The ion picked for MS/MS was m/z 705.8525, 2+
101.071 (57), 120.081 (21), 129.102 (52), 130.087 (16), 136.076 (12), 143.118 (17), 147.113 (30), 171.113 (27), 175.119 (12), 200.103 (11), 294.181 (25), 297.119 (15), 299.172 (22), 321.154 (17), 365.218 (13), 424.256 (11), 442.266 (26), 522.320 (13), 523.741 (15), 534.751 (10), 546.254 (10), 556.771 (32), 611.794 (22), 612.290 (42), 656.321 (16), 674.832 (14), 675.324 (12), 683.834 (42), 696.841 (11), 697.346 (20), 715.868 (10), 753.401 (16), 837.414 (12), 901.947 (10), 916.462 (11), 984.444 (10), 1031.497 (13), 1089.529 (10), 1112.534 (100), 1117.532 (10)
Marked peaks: 101.071 (Q immonium), 120.081 (F immonium), 129.102 (y1-H2O), 130.087 (y1-NH3), 143.118 (a2), 147.113 (y1), 171.113 (b2), 200.103 (int(AQ)), 294.181 (y2), 299.172 (b3), 365.218 (y3), 556.771 (y10++), 611.794 (y11-H2O++), 612.290 (y11-NH3++), 656.321 (y12++), 696.841 (precursor-H2O++), 697.346 (precursor-NH3++), 1089.529 (a11), 1112.534 (y10), 1117.532 (b11)
Candidate peptides: {"VAQPTAEQAQAFK plus a sodium ion in place of a proton (+21.982 Da), site not determined": "90%"}
Protein match: Serine/threonine-protein kinase A-Raf (Araf, P04627)
Residues: 338-350
Observed mass: 1409.690 Da

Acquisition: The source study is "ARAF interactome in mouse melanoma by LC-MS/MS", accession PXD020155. The sample is from Mus musculus. Digested with trypsin. Spectra from Q Exactive HF-X, fragmentation method HCD.